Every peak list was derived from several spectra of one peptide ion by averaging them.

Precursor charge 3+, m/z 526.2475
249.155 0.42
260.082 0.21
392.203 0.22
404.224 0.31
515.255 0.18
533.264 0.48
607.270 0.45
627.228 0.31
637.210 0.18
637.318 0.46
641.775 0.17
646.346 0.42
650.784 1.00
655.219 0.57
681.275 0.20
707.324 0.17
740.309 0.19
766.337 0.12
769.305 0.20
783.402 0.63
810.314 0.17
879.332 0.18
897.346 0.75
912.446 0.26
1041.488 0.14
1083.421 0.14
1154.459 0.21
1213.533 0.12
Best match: YLSGDEEHIEWAK
Probability: 0.99
Mods: none
Explained intensity: 58%
Stretches of unproven order: G4-D5, W11-K13
Assignments:
y11²⁺ 650.784
y6 783.402
y4 533.264
y10²⁺ 607.270
a2 249.155
y5 646.346
y3 404.224
y7 912.446
y6²⁺ 392.203
int(SGD) 260.082
y4-H2O 515.255
y12²⁺ 707.324
y11-H2O²⁺ 641.775
y8 1041.488
y10 1213.533

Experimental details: Sampled organism(s): Zea mays. Fragmentation | CID.